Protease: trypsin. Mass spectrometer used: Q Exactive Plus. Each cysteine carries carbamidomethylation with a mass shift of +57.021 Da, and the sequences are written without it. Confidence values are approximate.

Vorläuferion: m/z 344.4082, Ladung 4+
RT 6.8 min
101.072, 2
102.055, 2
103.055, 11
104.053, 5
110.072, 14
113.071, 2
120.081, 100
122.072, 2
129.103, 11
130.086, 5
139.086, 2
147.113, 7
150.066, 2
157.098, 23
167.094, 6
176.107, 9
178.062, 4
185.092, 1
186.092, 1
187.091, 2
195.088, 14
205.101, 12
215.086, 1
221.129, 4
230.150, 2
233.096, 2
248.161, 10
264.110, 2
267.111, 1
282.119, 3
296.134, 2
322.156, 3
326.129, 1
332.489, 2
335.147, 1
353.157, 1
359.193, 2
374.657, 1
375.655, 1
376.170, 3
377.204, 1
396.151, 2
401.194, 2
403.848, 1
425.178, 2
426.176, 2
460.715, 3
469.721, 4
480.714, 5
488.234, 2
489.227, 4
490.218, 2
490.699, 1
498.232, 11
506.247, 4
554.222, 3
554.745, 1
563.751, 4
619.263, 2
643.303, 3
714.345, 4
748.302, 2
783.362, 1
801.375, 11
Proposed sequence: FTMGHSAHEETK
ID confidence: 0.99
Modifications: none; Elemental formula: C58H87N17O20S; Mass error: +0.2 ppm; Share of listed intensity explained: 76%; Bond coverage: 10 of 11; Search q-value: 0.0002; Order taken from the database: F1-T2
Labelled peaks: 102.055 Imm-E; 104.053 Imm-M; 110.072 Imm-H; 120.081 Imm-F; 129.103 y1-H2O; 130.086 y1-NH3; 147.113 y1; 167.094 internal-GH-CO; 195.088 internal-GH; 205.101 internal-TM-CO; 215.086 internal-TM-H2O; 221.129 a2; 230.150 y2-H2O; 233.096 internal-TM; 248.161 y2; 264.110 internal-GHS-H2O; 267.111 internal-HE; 282.119 internal-GHS; 296.134 internal-HSA; 322.156 y5^2; 326.129 internal-MGH; 332.489 y9^3; 353.157 internal-GHSA; 359.193 y3-H2O; 376.170 y10^3; 377.204 y3; 396.151 internal-HEE; 401.194 y7^2; 425.178 internal-SAHE; 460.715 y8-H2O^2; 469.721 y8^2; 488.234 y4-H2O; 498.232 y9^2; 506.247 y4; 554.745 y10-H2O^2; 563.751 y10^2; 643.303 y5; 714.345 y6; 783.362 y7-H2O; 801.375 y7